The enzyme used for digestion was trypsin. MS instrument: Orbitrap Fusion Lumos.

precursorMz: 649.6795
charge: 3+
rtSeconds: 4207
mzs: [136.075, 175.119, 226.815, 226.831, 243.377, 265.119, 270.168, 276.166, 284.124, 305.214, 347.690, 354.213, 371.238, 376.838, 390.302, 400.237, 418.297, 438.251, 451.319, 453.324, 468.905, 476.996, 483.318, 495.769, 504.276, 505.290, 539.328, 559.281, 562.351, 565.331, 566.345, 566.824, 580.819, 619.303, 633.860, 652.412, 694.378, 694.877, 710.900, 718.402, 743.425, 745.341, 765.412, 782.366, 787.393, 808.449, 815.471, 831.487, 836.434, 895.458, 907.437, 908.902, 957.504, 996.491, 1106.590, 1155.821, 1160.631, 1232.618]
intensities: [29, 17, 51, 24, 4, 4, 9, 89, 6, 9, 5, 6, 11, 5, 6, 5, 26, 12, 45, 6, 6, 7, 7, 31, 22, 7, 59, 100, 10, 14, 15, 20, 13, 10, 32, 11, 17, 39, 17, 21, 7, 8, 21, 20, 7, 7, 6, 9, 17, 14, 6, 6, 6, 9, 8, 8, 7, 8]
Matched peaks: 175.119 (y1+) | 276.166 (y2+) | 559.281 (y5+) | 787.393 (y7+) | 957.504 (y9+) | 438.251 (b4++) | 495.769 (b5++) | 1160.631 (b7+) | 580.819 (b7++) | 694.877 (b9++) | 836.434 (b12++) | 284.124 (internal DPA) | 305.214 (whole tag)
Candidate: (tmtpro)-RLWDDGIIDPADTR
Estimated confidence: toss-up
Not ruled out: (tmtpro)-RIWDDGIIDPADTR - toss-up
Mass alone cannot separate the I and L versions.
Measured neutral mass: 1946.017 Da